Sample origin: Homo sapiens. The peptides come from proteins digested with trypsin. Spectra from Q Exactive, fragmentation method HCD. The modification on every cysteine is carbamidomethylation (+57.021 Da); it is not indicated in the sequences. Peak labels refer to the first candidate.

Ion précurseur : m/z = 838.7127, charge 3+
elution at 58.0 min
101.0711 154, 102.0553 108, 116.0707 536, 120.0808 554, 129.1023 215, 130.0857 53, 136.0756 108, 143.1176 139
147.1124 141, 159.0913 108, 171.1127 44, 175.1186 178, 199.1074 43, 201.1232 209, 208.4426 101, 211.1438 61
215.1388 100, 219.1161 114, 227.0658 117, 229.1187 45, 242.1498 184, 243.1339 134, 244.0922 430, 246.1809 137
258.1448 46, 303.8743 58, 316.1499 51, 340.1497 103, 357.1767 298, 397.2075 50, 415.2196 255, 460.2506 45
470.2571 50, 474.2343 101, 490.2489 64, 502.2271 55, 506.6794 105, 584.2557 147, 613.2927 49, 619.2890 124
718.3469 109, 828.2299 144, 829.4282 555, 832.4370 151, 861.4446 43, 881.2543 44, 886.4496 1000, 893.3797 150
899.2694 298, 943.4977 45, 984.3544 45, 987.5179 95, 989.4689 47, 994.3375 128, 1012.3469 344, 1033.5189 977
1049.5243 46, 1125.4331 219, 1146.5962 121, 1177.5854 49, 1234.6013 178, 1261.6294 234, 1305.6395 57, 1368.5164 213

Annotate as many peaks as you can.
- y1+, 147.1124
- y2+, 246.1809
- y4+, 490.2489
- y5+, 619.2890
- y7+, 829.4282
- y7++, 415.2196
- y8+, 886.4496
- y9+, 1033.5189
- y10+, 1146.5962
- y11+, 1261.6294
- b7+, 828.2299
- b8+, 899.2694
- b9+, 1012.3469
- b10+, 1125.4331
- b12+, 1368.5164
- y1-H2O+, 129.1023
- y1-NH3+, 130.0857
- b8-H2O+, 881.2543
- b9-H2O+, 994.3375
- a9+, 984.3544
- int(DI-CO), 201.1232
- int(PL), 211.1438
- int(LE-CO), 215.1388
- int(DI), 229.1187
- int(LQ), 242.1498
- int(LE), 243.1339
- int(QD), 244.0922
- int(LQD), 357.1767
- int(GPLE), 397.2075
- int(LLQD), 470.2571
- int(PLEED), 584.2557
- Q immonium, 101.0711
- E immonium, 102.0553
- F immonium, 120.0808

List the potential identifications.
ASSDCCM(+15.99)ALLQDIFGPLEEDVK (confidence 99%)

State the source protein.
Guanylate-binding protein 2 (GBP2, P32456), residues 400 to 421.

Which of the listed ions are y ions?
y1, y2, y4, y5, y7, y8, y9, y10 and y11.

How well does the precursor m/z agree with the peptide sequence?
Theory gives m/z 838.7114; the error is then +1.5 ppm.

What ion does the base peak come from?
You are looking at y8+ at m/z 886.4496, which corresponds to the last 8 residues (GPLEEDVK), charge 1+.